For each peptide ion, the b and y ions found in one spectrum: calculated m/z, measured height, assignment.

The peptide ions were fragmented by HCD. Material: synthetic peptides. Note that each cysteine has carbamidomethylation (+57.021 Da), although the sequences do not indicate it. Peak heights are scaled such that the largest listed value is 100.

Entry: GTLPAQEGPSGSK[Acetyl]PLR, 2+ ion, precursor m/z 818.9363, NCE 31
(940.521, 100) "y9"
(683.360, 91) "y13++"
(1069.564, 56) "y10"
(883.500, 51) "y8"
(1365.712, 40) "y13"
(385.256, 25) "y3"
(1197.622, 24) "y11"
(1268.659, 21) "y12"
(699.415, 15) "y6"
(739.902, 12) "y14++"
(175.119, 7) "y1"
(555.361, 7) "y4"
(599.315, 7) "y11++"
(642.393, 6) "y5"
(675.338, 4) "b14++"
(786.447, 4) "y7"
(442.253, 3) "y8++"
(470.764, 3) "y9++"
(159.076, 2) "b2"
(272.160, 2) "b3"
(369.213, 2) "b4"
(440.250, 2) "b5"
(634.833, 2) "y12++"
(697.352, 2) "b7"

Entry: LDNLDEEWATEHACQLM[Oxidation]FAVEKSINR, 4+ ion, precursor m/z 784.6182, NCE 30
(343.161, 100) "b3"
(746.416, 76) "y6"
(229.118, 72) "b2"
(845.484, 61) "y7"
(894.076, 52) "y22+++"
(916.521, 46) "y8"
(617.373, 44) "y5"
(1061.014, 41) "y18++"
(1063.589, 41) "y9"
(489.278, 39) "y4"
(910.451, 39) "y15++"
(769.705, 37) "y19+++"
(1025.496, 33) "y17++"
(855.734, 28) "y21+++"
(175.119, 26) "y1"
(841.921, 24) "y14++"
(1154.054, 24) "y19++"
(707.679, 22) "y18+++"
(1210.625, 22) "y10"
(458.764, 19) "y8++"
(605.816, 19) "y10++"
(532.298, 15) "y9++"
(662.358, 15) "y11++"
(806.403, 15) "y13++"
(974.972, 15) "y16++"
(571.272, 11) "b5"
(1340.610, 11) "y22++"
(931.771, 9) "y23+++"
(289.162, 7) "y2"
(402.246, 7) "y3"
(423.246, 7) "y7++"
(456.245, 6) "b4"
(650.317, 6) "y16+++"
(684.000, 6) "y17+++"
(812.719, 6) "y20+++"
(969.785, 6) "y24+++"
(309.190, 4) "y5++"
(607.303, 4) "y15+++"

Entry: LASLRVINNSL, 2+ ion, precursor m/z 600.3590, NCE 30
(753.498, 100) "b7"
(185.128, 75) "b2"
(867.541, 75) "b8"
(1015.589, 65) "y9"
(981.584, 62) "b9"
(219.134, 42) "y2"
(534.812, 33) "b10++"
(640.414, 31) "b6"
(491.296, 26) "b9++"
(541.346, 25) "b5"
(132.102, 21) "y1"
(272.160, 19) "b3"
(1068.616, 16) "b10"
(1086.627, 16) "y10"
(447.220, 13) "y4"
(815.473, 11) "y7"
(928.557, 10) "y8"
(333.177, 9) "y3"
(434.274, 7) "b8++"
(508.298, 4) "y9++"

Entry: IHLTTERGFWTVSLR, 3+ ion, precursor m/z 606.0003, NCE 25
(783.425, 100) "y13++"
(251.150, 33) "b2"
(726.883, 33) "y12++"
(364.234, 9) "b3"
(676.359, 3) "y11++"
(851.955, 3) "y14++"
(575.351, 2) "y5"
(175.119, 1) "y1"
(561.314, 1) "y9++"

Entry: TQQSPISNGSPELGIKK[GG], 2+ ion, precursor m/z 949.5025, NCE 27
(1453.801, 100) "y13"
(898.536, 61) "y7"
(389.251, 46) "y2"
(230.114, 44) "b2"
(727.404, 40) "y13++"
(1243.664, 40) "y11"
(445.204, 39) "b4"
(358.172, 36) "b3"
(1540.833, 36) "y14"
(834.949, 29) "y15++"
(559.356, 24) "y4"
(1042.589, 21) "y9"
(261.156, 20) "y1"
(770.920, 20) "y14++"
(655.341, 17) "b6"
(672.440, 17) "y5"
(1156.632, 16) "y10"
(1000.469, 11) "b10"

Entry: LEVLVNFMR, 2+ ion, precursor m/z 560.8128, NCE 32
(243.134, 100) "b2"
(878.492, 92) "y7"
(779.423, 69) "y6"
(666.339, 55) "y5"
(567.271, 35) "y4"
(342.202, 26) "b3"
(1007.534, 20) "y8"
(175.119, 15) "y1"
(453.228, 6) "y3"
(306.159, 2) "y2"

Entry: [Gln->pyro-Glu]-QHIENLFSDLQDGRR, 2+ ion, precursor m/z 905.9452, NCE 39
(249.098, 100) "b2"
(362.182, 28) "b3"
(605.268, 27) "b5"
(175.119, 24) "y1"
(491.225, 19) "b4"
(388.242, 14) "y3"
(718.352, 14) "b6"
(660.836, 2) "y11++"
(744.411, 2) "y6"
(865.420, 2) "b7"
(603.815, 1) "y10++"
(725.358, 1) "y12++"
(850.429, 1) "y14++"
(1067.479, 1) "b9"

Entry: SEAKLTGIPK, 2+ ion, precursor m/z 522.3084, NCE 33
(244.166, 100) "y2"
(800.451, 22) "b8"
(217.082, 21) "b2"
(414.271, 20) "y4"
(628.403, 18) "y6"
(147.113, 16) "y1"
(687.367, 13) "b7"
(827.535, 13) "y8"
(515.319, 9) "y5"
(529.298, 8) "b5"
(756.498, 8) "y7"
(357.250, 6) "y3"
(288.119, 5) "b3"
(378.753, 5) "y7++"
(416.214, 3) "b4"
(478.792, 3) "y9++"
(630.346, 2) "b6"
(897.504, 2) "b9"

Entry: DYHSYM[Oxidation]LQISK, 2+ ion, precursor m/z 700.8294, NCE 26
(561.784, 100) "y9++"
(985.502, 48) "y8"
(416.156, 40) "b3"
(643.316, 36) "y10++"
(234.145, 30) "y2"
(1054.430, 16) "b8"
(898.470, 15) "y7"
(1167.514, 14) "b9"
(347.229, 12) "y3"
(503.188, 11) "b4"
(147.113, 8) "y1"
(527.719, 7) "b8++"
(813.287, 7) "b6"
(926.371, 7) "b7"
(1122.561, 6) "y9"
(475.287, 5) "y4"
(735.407, 5) "y6"
(588.372, 4) "y5"
(666.252, 4) "b5"
(627.777, 3) "b10++"
(1254.546, 3) "b10"
(463.689, 2) "b7++"
(584.261, 2) "b9++"
(279.098, 1) "b2"
(407.147, 1) "b6++"

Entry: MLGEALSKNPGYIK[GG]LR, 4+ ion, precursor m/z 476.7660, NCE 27
(530.341, 100) "y3"
(643.425, 50) "y4"
(645.370, 41) "y10++"
(737.430, 40) "y12++"
(322.216, 23) "y4++"
(288.203, 22) "y2"
(480.785, 21) "y7++"
(701.912, 21) "y11++"
(806.488, 21) "y5"
(960.562, 21) "y7"
(245.132, 19) "b2"
(830.444, 18) "b8"
(175.119, 14) "y1"
(549.784, 11) "b11++"
(553.977, 11) "y14+++"
(601.854, 10) "y9++"
(502.233, 9) "b5"
(801.952, 8) "y13++"
(403.748, 7) "y5++"
(591.672, 7) "y15+++"
(1074.605, 7) "y8"
(944.487, 6) "b9"
(265.674, 5) "y3++"
(491.956, 5) "y12+++"
(1098.561, 5) "b11"
(534.970, 4) "y13+++"
(537.806, 4) "y8++"
(615.317, 4) "b6"
(631.316, 4) "b12++"
(302.153, 3) "b3"

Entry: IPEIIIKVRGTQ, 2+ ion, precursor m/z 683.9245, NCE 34
(627.382, 100) "y11++"
(340.187, 68) "b3"
(801.494, 58) "y7"
(914.578, 54) "y8"
(688.410, 37) "y6"
(453.271, 36) "b4"
(1156.705, 25) "y10"
(514.335, 22) "y9++"
(560.315, 20) "y5"
(1027.662, 20) "y9"
(147.076, 12) "y1"
(211.144, 12) "b2"
(566.355, 12) "b5"
(1253.758, 10) "y11"
(578.856, 8) "y10++"
(461.247, 7) "y4"
(457.793, 5) "y8++"
(401.251, 3) "y7++"
(679.439, 2) "b6"
(344.709, 1) "y6++"

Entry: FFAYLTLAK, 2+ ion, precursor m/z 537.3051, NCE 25
(779.466, 100) "y7"
(295.144, 36) "b2"
(708.429, 23) "y6"
(926.535, 14) "y8"
(366.181, 10) "b3"
(545.366, 9) "y5"
(432.282, 5) "y4"
(463.771, 3) "y8++"
(147.113, 2) "y1"
(218.150, 2) "y2"
(331.234, 2) "y3"

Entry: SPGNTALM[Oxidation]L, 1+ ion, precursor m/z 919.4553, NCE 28
(641.325, 100) "b7"
(528.241, 74) "b6"
(788.361, 50) "b8"
(279.137, 41) "y2"
(457.204, 40) "b5"
(392.221, 38) "y3"
(832.423, 31) "y8"
(356.156, 30) "b4"
(564.306, 18) "y5"
(735.371, 11) "y7"
(463.258, 9) "y4"
(185.092, 8) "b2"
(678.349, 7) "y6"
(242.114, 3) "b3"